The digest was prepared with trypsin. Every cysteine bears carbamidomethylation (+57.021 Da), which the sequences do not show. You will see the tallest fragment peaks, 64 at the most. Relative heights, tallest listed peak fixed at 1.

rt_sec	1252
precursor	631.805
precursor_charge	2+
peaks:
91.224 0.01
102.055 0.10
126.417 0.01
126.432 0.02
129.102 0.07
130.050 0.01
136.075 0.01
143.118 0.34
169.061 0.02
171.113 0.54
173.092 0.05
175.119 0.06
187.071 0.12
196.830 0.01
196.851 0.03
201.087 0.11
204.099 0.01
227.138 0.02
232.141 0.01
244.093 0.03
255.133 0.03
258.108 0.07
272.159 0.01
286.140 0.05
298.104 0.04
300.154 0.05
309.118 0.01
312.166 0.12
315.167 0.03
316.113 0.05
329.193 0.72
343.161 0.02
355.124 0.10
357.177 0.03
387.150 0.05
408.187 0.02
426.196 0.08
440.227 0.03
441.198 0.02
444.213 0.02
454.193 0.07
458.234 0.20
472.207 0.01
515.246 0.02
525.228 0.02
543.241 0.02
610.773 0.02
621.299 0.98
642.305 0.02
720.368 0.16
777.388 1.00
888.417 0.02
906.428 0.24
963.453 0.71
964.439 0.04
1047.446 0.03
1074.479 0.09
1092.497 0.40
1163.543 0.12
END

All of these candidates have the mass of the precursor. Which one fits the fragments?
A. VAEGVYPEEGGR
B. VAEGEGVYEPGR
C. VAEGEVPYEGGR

Option B, VAEGEGVYEPGR. Series b and y, matched ions: 9 for A, 16 for B and 10 for C.

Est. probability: 0.99
Explained peaks: 102.055 = immonium E, 136.075 = immonium Y, 143.118 = a2, 169.061 = int EG-H2O, 171.113 = b2, 173.092 = int AE-CO, 175.119 = y1, 187.071 = int EG, 201.087 = int AE, 232.141 = y2, 244.093 = int GEG, 258.108 = int AEG, 272.159 = a3, 286.140 = int EGV, 298.104 = int EGE-H2O, 300.154 = b3, 312.166 = y3-NH3, 316.113 = int EGE, 329.193 = y3, 343.161 = int GEGV, 357.177 = b4, 387.150 = int AEGE, 440.227 = y4-H2O, 458.234 = y4, 515.246 = a6, 525.228 = b6-H2O, 543.241 = b6, 621.299 = y5, 642.305 = b7, 720.368 = y6, 777.388 = y7, 888.417 = y8-H2O, 906.428 = y8, 963.453 = y9, 1074.479 = y10-H2O, 1092.497 = y10, 1163.543 = y11